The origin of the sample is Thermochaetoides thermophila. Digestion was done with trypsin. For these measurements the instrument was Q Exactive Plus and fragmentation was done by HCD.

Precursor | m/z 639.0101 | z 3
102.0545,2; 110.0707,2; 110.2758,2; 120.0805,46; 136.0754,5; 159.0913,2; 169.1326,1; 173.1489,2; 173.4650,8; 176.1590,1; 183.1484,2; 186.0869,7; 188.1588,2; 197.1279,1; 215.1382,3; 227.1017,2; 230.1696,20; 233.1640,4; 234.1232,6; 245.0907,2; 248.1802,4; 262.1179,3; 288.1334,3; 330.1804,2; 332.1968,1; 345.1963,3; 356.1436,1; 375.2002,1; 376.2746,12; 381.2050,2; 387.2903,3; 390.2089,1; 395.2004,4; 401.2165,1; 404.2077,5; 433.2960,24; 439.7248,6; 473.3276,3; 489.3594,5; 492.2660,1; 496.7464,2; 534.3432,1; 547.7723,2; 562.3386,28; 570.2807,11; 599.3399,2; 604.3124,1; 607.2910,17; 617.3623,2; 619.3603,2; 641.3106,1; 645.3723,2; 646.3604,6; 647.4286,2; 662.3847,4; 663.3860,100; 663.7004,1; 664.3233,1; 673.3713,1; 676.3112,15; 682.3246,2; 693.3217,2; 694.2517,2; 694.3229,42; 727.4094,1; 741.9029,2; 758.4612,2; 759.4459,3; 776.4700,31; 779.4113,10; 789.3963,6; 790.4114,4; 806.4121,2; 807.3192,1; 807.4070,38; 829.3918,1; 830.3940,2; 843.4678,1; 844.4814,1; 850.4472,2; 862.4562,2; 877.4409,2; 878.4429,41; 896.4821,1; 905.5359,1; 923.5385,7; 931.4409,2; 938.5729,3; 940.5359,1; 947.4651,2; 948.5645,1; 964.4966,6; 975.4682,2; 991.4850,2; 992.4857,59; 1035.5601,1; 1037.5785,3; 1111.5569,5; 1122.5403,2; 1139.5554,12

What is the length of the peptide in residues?
It has 12 residues.

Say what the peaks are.
663.3860	y3
992.4857	b7
120.0805	imm(F)
694.3229	b4
878.4429	b6
807.4070	b5
776.4700	y4
562.3386	y2
230.1696	whole tag
607.2910	b3
676.3112	b4-H2O
1139.5554	b8
376.2746	y1
779.4113	a5
186.0869	int(AN)
923.5385	y5
789.3963	b5-H2O
646.3604	y3-NH3
234.1232	int(NF-CO)
964.4966	a7
1111.5569	a8
262.1179	int(NF)
345.1963	b1
1037.5785	y6
759.4459	y4-NH3
215.1382	int(IT)
645.3723	y3-H2O
758.4612	y4-H2O
850.4472	a6
975.4682	b7-NH3
492.2660	b2
905.5359	y5-H2O
375.2002	int(NFI)
332.1968	y3²⁺
197.1279	int(IT-H2O)

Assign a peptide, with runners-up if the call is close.
(+229.16)-DFDSLANFITE(+57.02)K(+229.16)
Estimated confidence: 90%